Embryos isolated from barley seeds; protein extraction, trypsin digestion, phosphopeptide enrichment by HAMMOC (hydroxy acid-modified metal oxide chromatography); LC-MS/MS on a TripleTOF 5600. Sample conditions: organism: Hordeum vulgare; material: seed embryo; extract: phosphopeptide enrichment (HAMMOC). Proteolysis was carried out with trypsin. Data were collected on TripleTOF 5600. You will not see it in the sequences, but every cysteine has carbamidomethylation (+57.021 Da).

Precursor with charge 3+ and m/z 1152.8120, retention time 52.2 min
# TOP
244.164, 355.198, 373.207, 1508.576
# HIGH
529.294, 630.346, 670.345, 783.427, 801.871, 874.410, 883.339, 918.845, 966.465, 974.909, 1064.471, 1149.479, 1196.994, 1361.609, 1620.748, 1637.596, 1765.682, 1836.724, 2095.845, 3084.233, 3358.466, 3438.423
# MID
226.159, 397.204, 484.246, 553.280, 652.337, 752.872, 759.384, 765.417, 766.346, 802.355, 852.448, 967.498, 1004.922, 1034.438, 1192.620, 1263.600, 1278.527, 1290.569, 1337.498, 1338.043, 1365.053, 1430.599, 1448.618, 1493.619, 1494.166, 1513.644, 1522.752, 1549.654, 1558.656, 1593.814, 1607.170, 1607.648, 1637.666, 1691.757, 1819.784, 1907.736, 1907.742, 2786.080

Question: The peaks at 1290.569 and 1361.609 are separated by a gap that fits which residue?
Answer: The two peaks differ by 71.040; this matches alanine (A), residue mass 71.037.

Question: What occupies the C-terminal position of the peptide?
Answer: It is lysine (K).

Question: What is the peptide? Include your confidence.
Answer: APDLSSVIS[Phospho]NPEASTAAQEDDEDCDETGVEPK [95%]

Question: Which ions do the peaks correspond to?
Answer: 373.207 [y3] | 244.164 [y2] | 355.198 [y3-H2O] | 1508.576 [y13] | 783.427 [b8] | 1149.479 [y10] | 3084.233 [b29] | 529.294 [y5] | 1196.994 [y22^2+] | 1064.471 [b10] | 630.346 [y6] | 1637.596 [y14] | 670.345 [b7] | 883.339 [y15^2+] | 1361.609 [b13] | 1620.748 [b16] | 1836.724 [y16] | 918.845 [y16^2+] | 2095.845 [y19] | 1765.682 [y15] | 874.410 [y8] | 1337.498 [y24^2+] | 1034.438 [y9] | 852.448 [b9-H3PO4] | 652.337 [b7-H2O] | 1263.600 [b13-H3PO4] | 1691.757 [b17] | 1522.752 [b16-H3PO4] | 1290.569 [b12] | 1549.654 [b15] | 1278.527 [y11] | 759.384 [y7] | 765.417 [b8-H2O] | 484.246 [b5] | 397.204 [b4] | 1819.784 [b18] | 1907.742 [y17] | 1448.618 [b14] | 1430.599 [b14-H2O]

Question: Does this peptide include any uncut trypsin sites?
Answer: No, none.